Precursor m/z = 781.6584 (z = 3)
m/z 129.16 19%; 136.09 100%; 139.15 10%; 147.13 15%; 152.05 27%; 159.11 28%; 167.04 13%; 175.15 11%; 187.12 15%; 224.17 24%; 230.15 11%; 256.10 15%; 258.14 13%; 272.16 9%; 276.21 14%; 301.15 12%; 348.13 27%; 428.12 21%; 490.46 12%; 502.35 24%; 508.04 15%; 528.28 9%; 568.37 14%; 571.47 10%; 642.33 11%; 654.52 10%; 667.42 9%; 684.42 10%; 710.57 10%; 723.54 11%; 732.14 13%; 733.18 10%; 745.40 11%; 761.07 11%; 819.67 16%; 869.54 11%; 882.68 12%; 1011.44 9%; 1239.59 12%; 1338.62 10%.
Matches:
  SVS[Phospho]PGVTQAVVEEHCAS[Phospho]PEEK [95%]
Modified residues: phosphorylation on S3 and phosphorylation on S17; Chemical formula: C91H149N25O41P2S; Monoisotopic mass: 2341.9539 Da; Mass error: -0.2 ppm; Cleavages seen: 4 of 20; Organism: Mus musculus; Measured neutral mass: 2341.953 Da
Fragment ions: 129.16 (y1-H2O), 147.13 (y1), 159.11 (a2), 187.12 (b2), 256.10 (b3-H3PO4), 258.14 (y2-H2O), 276.21 (y2), 502.35 (y4), 642.33 (y6-H3PO4), 745.40 (y7-H3PO4 or y13-H2O^2+), 1011.44 (y9-H3PO4), 1239.59 (y11-H3PO4), 1338.62 (y12-H3PO4)

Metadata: Source species: Mus musculus. These spectra were measured on Orbitrap Fusion Lumos. Low-resolution MS/MS; allow 0.5 m/z on fragment masses.